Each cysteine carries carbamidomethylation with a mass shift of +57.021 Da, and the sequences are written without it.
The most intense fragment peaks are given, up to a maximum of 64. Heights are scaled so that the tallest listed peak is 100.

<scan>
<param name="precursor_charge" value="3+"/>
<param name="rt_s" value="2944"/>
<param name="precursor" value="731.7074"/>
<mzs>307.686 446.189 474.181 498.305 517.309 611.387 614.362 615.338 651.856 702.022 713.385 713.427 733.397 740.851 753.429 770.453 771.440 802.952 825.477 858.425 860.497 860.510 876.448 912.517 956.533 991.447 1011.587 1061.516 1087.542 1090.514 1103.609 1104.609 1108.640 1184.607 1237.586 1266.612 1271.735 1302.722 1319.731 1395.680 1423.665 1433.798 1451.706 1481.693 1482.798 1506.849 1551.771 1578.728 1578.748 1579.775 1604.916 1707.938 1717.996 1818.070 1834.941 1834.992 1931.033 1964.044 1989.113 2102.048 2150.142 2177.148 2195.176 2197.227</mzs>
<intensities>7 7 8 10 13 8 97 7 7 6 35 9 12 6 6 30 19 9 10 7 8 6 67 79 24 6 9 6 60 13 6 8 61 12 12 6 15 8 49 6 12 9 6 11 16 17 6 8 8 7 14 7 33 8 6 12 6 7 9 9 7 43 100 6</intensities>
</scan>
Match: N[Deamidated]N[Deamidated]GAQVNKYVFWGVPITQR
Confidence: 0.40
Not ruled out: NN[Deamidated]GAQVN[Deamidated]KYVFWGVPITQR, 0.20; NN[Deamidated]GAQ[Deamidated]VNKYVFWGVPITQR, 0.15; N[Deamidated]NGAQVN[Deamidated]KYVFWGVPITQR, 0.05
The peaks do not settle the modification site.
Precursor neutral mass: 2192.100 Da
What each peak is (top candidate): y5^2 = 307.69, y4 = 517.31, y5 = 614.36, y6 = 713.43, b13^2 = 740.85, y7-NH3 = 753.43, y7 = 770.45, y8 = 956.53, b9 = 991.45, b10 = 1090.51, y9 = 1103.61, y9+i = 1104.61, b11 = 1237.59, b12 = 1423.67, b14 = 1579.78, y15 = 1834.99

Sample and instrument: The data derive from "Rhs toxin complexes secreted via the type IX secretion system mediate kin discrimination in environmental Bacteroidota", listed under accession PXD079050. Sample: Chryseobacterium nematophagum. Conditions of this sample: material: culture supernatant (secreted proteins); genotype: wild type; time: overnight culture; extract: TCA precipitation. Enzymatic digestion was performed using trypsin. The measurements were made on timsTOF HT.